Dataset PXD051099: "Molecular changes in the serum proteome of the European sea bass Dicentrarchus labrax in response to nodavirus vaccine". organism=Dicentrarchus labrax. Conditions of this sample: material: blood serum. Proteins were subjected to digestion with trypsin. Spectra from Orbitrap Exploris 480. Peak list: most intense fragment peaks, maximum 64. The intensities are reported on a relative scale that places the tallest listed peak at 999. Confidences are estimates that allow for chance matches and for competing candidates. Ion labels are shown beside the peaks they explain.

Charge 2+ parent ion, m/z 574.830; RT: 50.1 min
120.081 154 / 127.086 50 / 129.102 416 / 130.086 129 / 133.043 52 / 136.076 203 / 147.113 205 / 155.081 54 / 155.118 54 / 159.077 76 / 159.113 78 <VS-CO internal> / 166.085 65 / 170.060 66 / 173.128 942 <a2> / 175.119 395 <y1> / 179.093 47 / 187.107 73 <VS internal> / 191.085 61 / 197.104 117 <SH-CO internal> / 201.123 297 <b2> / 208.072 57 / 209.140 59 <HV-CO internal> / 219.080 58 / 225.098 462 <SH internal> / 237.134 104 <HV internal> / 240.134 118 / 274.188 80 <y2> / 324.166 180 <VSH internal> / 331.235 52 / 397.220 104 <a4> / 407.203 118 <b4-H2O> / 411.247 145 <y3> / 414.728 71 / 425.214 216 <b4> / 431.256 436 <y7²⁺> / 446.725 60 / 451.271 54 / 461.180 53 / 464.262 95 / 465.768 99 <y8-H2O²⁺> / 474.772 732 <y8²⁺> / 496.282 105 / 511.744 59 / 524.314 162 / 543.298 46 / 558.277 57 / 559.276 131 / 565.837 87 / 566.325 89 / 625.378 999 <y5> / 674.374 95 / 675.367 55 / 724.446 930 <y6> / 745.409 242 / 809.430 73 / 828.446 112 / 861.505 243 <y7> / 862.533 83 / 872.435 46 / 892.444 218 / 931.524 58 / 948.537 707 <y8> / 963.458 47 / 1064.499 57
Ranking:
1) TVSHVTLHVR, probability 0.99
Mods: none | Formula: C50H85N17O14 | Theoretical neutral mass: 1147.6462 Da | Share of listed intensity explained: 65% | Bonds covered: 7 of 9 | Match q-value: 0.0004 | Precursor neutral mass: 1147.645 Da | Order taken from the database: T1-V2, T6-L7